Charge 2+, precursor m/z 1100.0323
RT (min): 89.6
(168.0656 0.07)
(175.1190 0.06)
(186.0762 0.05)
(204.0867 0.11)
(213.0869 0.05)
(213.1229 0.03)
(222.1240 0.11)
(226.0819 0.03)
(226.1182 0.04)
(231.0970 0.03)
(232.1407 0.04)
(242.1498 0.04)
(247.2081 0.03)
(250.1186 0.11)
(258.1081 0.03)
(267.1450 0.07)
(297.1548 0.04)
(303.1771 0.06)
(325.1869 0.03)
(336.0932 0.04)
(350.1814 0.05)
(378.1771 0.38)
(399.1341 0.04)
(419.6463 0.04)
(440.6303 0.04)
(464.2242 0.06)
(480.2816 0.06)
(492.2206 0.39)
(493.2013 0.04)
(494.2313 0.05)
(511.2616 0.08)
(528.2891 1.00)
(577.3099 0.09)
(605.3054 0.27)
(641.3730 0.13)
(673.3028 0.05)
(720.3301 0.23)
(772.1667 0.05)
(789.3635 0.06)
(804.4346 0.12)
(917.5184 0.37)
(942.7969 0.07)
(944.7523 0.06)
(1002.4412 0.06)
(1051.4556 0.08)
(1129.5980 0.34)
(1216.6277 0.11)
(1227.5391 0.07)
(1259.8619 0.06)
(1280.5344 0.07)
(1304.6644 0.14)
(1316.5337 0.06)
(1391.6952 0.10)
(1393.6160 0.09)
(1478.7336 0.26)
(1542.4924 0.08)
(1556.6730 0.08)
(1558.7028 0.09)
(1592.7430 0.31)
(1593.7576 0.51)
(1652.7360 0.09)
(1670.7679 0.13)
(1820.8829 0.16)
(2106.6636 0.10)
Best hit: LHQN[Deamidated]IDSSSSPDIYIPQAGR (30%) / another sequence or form (70%)
Precursor neutral mass: 2198.050 Da
Assignments: 175.1190 -> y1, 232.1407 -> y2, 297.1548 -> int. PQA, 303.1771 -> y3, 494.2313 -> b4, 511.2616 -> y5-NH3, 528.2891 -> y5, 641.3730 -> y6, 804.4346 -> y7, 917.5184 -> y8, 1129.5980 -> y10, 1216.6277 -> y11, 1558.7028 -> b14, 1592.7430 -> y15, 1593.7576 -> y15 isotope, 1820.8829 -> y17

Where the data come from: Protease: trypsin. Measured on Q Exactive.